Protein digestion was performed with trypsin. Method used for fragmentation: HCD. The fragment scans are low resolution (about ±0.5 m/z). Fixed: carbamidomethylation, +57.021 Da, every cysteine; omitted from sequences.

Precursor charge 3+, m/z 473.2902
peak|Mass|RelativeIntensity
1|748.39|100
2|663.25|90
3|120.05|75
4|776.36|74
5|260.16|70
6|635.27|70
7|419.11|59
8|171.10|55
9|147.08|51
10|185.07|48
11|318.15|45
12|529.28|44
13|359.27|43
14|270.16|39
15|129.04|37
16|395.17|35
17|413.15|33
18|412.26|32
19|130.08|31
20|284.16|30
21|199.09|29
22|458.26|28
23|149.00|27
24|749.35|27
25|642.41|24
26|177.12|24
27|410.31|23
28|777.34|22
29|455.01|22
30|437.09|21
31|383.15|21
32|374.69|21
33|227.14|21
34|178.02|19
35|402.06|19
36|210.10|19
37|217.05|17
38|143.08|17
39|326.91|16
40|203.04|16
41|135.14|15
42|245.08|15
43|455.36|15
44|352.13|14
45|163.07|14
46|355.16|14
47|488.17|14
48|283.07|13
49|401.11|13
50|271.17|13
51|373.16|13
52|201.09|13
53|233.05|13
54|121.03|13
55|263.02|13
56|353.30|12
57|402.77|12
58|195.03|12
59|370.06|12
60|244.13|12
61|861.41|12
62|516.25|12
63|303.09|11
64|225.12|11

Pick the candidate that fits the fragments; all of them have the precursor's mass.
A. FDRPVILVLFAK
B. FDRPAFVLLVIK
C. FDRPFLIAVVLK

C: FDRPFLIAVVLK.

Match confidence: 99%
Fragment assignments:
120.05  imm. F
129.04  y1-H2O
147.08  y1
210.10  b3++
245.08  b2-H2O
260.16  y2
263.02  b2
359.27  y3
401.11  b3-H2O
419.11  b3
458.26  y4
516.25  b4
529.28  y5
642.41  y6
663.25  b5
776.36  b6
777.34  b6 isotope